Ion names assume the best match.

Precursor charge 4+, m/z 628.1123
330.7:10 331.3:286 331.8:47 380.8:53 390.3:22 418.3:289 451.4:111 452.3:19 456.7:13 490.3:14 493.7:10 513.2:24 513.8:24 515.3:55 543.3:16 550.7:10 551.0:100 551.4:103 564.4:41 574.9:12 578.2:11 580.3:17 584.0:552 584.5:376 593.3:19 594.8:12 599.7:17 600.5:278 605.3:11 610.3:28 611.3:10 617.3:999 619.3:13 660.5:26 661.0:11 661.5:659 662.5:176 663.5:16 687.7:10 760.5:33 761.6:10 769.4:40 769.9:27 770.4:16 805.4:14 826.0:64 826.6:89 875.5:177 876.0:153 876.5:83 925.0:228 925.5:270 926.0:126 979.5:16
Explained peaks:
- 451.4: y(1)
- 564.4: y(2)
- 661.5: y(3)
- 331.3: y(3)(2+)
- 760.5: y(4)
- 380.8: y(4)(2+)
- 513.2: b(7)(2+)
- 769.4: b(11)(2+)
- 875.5: b(13)(2+)
- 925.5: b(14)(2+)
- 452.3: y(1) iso1
- 662.5: y(3) iso1
- 761.6: y(4) iso1
Peptide: [TMTpro]-HNVDAAIYFSDIVVPLK[TMTpro]
Probability: 99%
PTMs: a TMTpro tag on the N-terminus and a TMTpro tag on K17; Monoisotopic mass: 2508.4237 Da; Precursor mass error: -1.5 ppm; Cleavages seen: 6 of 16; From protein: Uroporphyrinogen decarboxylase (hemE, A0A291QHD5); Organism: Streptomyces formicae; Residues whose order the peaks leave open: H1-I7, Y8-D11, I12-V13

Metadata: Source organism: Streptomyces formicae. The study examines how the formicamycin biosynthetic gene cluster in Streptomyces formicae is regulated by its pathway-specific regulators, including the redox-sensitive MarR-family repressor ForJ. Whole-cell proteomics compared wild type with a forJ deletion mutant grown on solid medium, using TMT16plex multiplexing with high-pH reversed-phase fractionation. The peptides come from proteins digested with trypsin. The fragmentation method was CID, and the measurements were made on Orbitrap Eclipse. The fragment scans are low resolution (about ±0.5 m/z).